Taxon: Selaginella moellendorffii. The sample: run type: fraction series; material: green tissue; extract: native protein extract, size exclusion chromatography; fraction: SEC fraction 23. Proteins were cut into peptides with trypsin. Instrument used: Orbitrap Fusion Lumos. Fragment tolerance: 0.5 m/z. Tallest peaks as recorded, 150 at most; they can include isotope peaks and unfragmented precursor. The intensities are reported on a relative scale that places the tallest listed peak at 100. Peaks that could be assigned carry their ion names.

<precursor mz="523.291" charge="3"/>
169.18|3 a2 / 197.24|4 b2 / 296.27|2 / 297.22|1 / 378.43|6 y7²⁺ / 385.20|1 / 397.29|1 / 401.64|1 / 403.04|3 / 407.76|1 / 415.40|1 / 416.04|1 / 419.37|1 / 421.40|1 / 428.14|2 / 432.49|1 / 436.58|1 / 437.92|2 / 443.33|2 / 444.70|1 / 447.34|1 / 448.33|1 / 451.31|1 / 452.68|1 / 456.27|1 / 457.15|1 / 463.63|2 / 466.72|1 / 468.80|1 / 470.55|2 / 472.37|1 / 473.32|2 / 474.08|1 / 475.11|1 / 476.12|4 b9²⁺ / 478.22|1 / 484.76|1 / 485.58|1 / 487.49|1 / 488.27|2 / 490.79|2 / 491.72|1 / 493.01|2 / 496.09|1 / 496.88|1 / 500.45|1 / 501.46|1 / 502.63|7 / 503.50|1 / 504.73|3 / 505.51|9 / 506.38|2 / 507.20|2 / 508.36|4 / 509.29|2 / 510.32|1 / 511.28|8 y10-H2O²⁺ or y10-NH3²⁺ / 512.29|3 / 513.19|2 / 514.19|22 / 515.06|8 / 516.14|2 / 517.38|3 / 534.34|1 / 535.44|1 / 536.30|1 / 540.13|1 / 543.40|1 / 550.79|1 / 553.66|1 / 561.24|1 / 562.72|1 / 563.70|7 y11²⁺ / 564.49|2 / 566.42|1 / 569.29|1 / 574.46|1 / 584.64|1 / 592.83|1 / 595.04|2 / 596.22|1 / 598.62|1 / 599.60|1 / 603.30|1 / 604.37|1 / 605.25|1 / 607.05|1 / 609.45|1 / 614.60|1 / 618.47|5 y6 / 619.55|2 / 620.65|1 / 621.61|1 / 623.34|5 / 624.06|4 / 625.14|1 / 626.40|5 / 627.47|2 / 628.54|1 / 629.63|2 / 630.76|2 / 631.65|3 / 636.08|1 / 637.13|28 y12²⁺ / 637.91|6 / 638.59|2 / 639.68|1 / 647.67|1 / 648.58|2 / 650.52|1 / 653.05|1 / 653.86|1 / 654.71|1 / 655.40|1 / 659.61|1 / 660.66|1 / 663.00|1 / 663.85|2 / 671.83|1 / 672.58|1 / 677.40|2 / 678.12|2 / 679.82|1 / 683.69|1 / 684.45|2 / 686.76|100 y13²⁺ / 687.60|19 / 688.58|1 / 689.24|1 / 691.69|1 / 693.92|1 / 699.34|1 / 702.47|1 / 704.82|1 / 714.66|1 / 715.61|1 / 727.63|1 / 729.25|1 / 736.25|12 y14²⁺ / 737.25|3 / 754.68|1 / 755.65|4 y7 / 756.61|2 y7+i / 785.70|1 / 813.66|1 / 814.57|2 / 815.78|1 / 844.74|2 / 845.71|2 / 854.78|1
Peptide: PVVFSLAVHGETGVR 99%
Modifications: none
Formula: C71H114N20O20
Calculated monoisotopic mass: 1566.8518 Da
Matched intensity: 42%
Cleavages seen: 6 of 14
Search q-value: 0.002
Observed mass: 1566.851 Da
Residues whose order the peaks leave open: S5-V8, G10-R15